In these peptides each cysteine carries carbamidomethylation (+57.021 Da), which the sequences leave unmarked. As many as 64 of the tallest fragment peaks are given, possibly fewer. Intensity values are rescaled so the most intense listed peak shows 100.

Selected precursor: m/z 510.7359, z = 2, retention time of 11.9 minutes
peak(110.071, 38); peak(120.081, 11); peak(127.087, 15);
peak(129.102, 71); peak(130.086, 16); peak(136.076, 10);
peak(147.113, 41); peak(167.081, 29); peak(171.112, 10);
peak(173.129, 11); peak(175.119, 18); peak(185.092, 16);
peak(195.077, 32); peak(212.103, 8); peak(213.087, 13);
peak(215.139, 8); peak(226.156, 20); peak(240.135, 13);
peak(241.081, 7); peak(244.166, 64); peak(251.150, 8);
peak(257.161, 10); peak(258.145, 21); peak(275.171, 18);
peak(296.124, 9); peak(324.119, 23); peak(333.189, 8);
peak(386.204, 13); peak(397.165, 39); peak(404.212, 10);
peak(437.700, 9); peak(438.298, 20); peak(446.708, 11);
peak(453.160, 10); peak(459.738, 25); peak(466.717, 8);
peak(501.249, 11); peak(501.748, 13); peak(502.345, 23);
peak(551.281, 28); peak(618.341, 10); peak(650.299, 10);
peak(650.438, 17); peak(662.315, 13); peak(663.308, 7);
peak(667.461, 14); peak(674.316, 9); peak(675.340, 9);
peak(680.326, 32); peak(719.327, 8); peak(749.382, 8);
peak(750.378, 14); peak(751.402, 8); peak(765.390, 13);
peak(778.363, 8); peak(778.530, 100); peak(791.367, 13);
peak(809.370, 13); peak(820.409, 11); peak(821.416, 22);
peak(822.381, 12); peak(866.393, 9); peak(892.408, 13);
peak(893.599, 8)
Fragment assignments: 147.113 (y1 +K), 275.171 (y2 +Q), 404.212 (y3 +E), 551.281 (y4 +F), 680.326 (y5 +E), 809.370 (y6 +E), 866.393 (y7 +G), 212.103 (b2 +[Delta:H(2)C(2)]-QG), 129.102 (y1-H2O), 130.086 (y1-NH3), 257.161 (y2-H2O), 258.145 (y2-NH3), 386.204 (y3-H2O), 662.315 (y5-H2O), 663.308 (y5-NH3), 791.367 (y6-H2O), 195.077 (b2-NH3), 324.119 (b3-NH3), 453.160 (b4-NH3), 127.087 (a1), 120.081 (immonium F)
Candidate peptides:
1) [Delta:H(2)C(2)]-QGEEFEQK | low
Observed mass: 1019.457 Da

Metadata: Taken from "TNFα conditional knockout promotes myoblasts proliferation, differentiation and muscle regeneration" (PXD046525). Species sampled: Mus musculus. Recorded for this sample: material: primary myoblasts; genotype: floxed control (Tnf flox); time: 2 days differentiation; extract: cytoplasmic protein fraction. The proteins had been digested by trypsin. Spectra from Orbitrap Exploris 480, fragmentation method HCD.